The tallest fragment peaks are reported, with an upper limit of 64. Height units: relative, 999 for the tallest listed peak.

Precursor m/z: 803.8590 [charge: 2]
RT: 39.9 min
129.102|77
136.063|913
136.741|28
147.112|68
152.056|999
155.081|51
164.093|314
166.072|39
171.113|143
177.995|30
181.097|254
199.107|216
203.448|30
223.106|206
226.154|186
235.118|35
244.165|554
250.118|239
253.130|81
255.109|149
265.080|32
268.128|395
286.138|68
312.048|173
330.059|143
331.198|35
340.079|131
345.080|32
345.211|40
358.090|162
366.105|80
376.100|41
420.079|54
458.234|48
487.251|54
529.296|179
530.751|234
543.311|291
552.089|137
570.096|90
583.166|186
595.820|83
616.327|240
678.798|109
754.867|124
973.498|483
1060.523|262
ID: unassigned
Precursor neutral mass: 1605.703 Da

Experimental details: Sample: Homo sapiens. Enzyme used for proteolysis: trypsin. MS instrument: Q Exactive Plus.